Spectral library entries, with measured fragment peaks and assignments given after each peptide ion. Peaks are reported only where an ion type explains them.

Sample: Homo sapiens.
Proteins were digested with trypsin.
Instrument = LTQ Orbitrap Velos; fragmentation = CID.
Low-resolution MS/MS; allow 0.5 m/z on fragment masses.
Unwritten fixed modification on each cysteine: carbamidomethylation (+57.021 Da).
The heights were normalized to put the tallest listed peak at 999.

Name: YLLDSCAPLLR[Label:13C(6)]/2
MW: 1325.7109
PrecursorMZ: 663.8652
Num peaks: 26
249.21 402 a2
277.18 339 b2
294.29 25 y2
504.34 999 y4
505.28 217 b4
506.10 42 b4 iso1
516.86 238 y9-H2O^2
525.64 135 y9^2
574.28 53 b5-H2O
575.33 564 y5
576.27 96 y5 iso1
592.26 73 b5
593.14 22 b5 iso1
735.43 536 y6
736.39 121 y6 iso1
752.25 39 b6
822.45 619 y7
823.39 289 b7
824.32 38 b7 iso1
919.46 109 y8-H2O
937.43 850 y8
938.42 293 y8 iso1
1032.46 97 y9-H2O
1050.49 872 y9
1051.50 364 y9 iso1
1163.57 29 y10
Chance of being right: 99%

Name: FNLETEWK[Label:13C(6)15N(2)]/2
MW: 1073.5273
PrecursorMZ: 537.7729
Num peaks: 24
245.10 85 b2-NH3
262.16 404 b2
341.24 277 y2
357.19 35 b3-H2O
358.28 45 b3-NH3
375.26 73 b3
452.25 54 y3-H2O
470.20 72 y3
487.27 132 b4-NH3
488.18 40 b4-NH3 iso1
504.07 410 b4
571.22 619 y4
572.21 170 y4 iso1
682.42 81 y5-H2O
700.32 517 y5
701.31 145 y5 iso1
716.25 44 b6-H2O
796.41 31 y6-NH3
813.38 999 y6
814.37 382 y6 iso1
903.37 28 b7-NH3
910.44 53 y7-NH3
927.30 132 y7
928.41 27 y7 iso1
Chance of being right: 99%

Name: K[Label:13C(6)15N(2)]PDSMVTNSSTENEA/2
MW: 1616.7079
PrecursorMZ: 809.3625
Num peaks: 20
567.30 164 b5
648.28 200 b6-H2O
666.23 660 b6
667.36 281 b6 iso1
737.30 96 y7
764.97 999 b14^2
767.35 268 b7
768.47 164 b7 iso1
881.36 274 b8
882.41 131 b8 iso1
952.41 222 y9
953.37 86 y9 iso1
968.38 273 b9
1055.56 144 b10
1056.52 93 b10 iso1
1156.40 219 b11
1157.43 95 b11 iso1
1285.56 373 b12
1286.54 240 b12 iso1
1399.70 116 b13
Chance of being right: 99%